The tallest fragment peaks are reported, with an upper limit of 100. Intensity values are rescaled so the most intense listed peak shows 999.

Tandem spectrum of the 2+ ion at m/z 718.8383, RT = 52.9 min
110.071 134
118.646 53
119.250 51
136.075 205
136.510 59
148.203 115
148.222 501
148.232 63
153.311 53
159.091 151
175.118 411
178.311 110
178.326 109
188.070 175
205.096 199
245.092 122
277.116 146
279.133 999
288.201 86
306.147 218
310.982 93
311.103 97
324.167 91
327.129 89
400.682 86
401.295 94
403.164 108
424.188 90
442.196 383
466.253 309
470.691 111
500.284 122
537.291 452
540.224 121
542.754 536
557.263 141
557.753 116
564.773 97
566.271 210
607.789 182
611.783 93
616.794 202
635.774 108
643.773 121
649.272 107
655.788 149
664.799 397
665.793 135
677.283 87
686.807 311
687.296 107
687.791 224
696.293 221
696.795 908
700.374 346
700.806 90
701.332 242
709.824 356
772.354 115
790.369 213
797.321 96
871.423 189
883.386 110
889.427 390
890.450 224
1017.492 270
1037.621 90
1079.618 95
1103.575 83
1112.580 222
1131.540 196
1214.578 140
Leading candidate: ESWHHLVQNTW - secure
Modifications: none; Theoretical neutral mass: 1435.6633 Da; Intensity explained: 24%; Bonds covered: 8 of 10; Peptide ends: one end was not made by the enzyme
Marked peaks: 205.10: y1; 306.15: y2; 403.16: b3; 540.22: b4; 677.28: b5; 790.37: b6; 889.43: b7; 1017.49: b8; 1131.54: b9; 566.27: b9²⁺; 616.79: b10²⁺; 772.35: b6-H2O; 871.42: b7-H2O; 557.26: b9-H2O²⁺; 557.75: b9-NH3²⁺; 1214.58: b10-H2O; 607.79: b10-H2O²⁺; 110.07: immonium H; 159.09: immonium W

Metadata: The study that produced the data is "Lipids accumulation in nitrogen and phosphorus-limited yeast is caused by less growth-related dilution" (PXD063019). The study covers Yarrowia lipolytica and Rhodotorula toruloides. Sample conditions: strain: IFO0880; material: cells; method: label-free data-dependent acquisition, Orbitrap Fusion Lumos. Digestion: trypsin. Fragmentation was carried out by HCD.